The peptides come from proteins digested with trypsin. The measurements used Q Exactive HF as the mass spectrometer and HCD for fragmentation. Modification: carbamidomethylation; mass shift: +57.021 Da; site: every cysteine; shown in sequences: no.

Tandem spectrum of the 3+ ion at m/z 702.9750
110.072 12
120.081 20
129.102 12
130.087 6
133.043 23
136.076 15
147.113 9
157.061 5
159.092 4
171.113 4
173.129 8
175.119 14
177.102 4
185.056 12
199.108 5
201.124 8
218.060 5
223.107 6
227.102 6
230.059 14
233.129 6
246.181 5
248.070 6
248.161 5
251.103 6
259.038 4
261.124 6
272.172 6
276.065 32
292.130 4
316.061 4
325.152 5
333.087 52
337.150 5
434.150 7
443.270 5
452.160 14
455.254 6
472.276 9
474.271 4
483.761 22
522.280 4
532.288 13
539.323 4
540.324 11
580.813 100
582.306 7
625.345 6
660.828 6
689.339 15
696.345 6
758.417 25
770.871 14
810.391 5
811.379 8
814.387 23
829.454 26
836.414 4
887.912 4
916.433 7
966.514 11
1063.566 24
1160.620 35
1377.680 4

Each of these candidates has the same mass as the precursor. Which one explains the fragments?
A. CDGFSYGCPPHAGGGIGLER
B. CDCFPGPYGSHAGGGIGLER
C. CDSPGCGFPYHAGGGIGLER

Candidate A.

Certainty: confident
Identified fragments:
imm. H 110.072
imm. F 120.081
a(1) 133.043
imm. Y 136.076
int GI 171.113
y(1) 175.119
int GC 218.060
int SY-CO 223.107
a(2) 248.070
int SY 251.103
b(2) 276.065
int GFS 292.130
b(3) 333.087
y(4) 474.271
y(10)(2+) 483.761
y(11)(2+) 532.288
y(12)(2+) 580.813
y(13)(2+) 660.828
y(14)(2+) 689.339
y(8) 758.417
y(15)(2+) 770.871
y(16)(2+) 814.387
y(9) 829.454
y(18)(2+) 916.433
y(10) 966.514
y(11) 1063.566
y(12) 1160.620
y(14) 1377.680